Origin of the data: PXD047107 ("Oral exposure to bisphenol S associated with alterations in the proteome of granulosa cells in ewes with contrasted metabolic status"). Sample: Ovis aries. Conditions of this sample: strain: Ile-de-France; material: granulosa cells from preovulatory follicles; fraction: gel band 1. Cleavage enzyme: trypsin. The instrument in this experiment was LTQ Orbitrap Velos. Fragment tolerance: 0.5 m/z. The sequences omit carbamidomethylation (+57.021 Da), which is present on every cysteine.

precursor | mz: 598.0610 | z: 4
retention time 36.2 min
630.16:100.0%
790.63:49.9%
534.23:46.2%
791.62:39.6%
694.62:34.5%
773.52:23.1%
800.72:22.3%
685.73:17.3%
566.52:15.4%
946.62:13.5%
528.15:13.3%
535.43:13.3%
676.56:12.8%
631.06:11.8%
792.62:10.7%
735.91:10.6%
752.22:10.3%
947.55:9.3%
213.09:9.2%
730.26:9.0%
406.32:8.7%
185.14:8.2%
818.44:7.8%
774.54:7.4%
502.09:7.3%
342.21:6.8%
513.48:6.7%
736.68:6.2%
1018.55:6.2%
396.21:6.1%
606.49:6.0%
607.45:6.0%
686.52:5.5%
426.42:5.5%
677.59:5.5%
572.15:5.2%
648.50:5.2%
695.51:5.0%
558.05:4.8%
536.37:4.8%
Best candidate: AIKISYNPDEPSKPSNIESATK
Estimated probability: 99%
Lower-ranked matches: none
Modified residues: none
Calculated mass: 2388.2173 Da
Explained intensity: 68%
Cleavages seen: 12 of 21
Neutral mass: 2388.215 Da
Peaks accounted for:
630.16:100.0% <y12^2+>
790.63:49.9% <b7>
534.23:46.2% <y15^3+>
791.62:39.6% <unassigned>
694.62:34.5% <y13^2+>
773.52:23.1% <b7-17 or y21^3+>
800.72:22.3% <y15^2+>
685.73:17.3% <unassigned>
566.52:15.4% <b10^2+>
946.62:13.5% <y9>
528.15:13.3% <unassigned>
535.43:13.3% <y5>
676.56:12.8% <b6>
631.06:11.8% <unassigned>
792.62:10.7% <unassigned>
735.91:10.6% <y20^3+>
752.22:10.3% <y14^2+>
947.55:9.3% <y9 isotope>
213.09:9.2% <unassigned>
730.26:9.0% <unassigned>
406.32:8.7% <y4>
185.14:8.2% <b2>
818.44:7.8% <unassigned>
774.54:7.4% <unassigned>
502.09:7.3% <unassigned>
342.21:6.8% <unassigned>
513.48:6.7% <b5>
736.68:6.2% <unassigned>
1018.55:6.2% <unassigned>
396.21:6.1% <unassigned>
606.49:6.0% <unassigned>
607.45:6.0% <unassigned>
686.52:5.5% <unassigned>
426.42:5.5% <b4>
677.59:5.5% <b6 isotope>
572.15:5.2% <unassigned>
648.50:5.2% <y6>
695.51:5.0% <unassigned>
558.05:4.8% <unassigned>
536.37:4.8% <y5 isotope>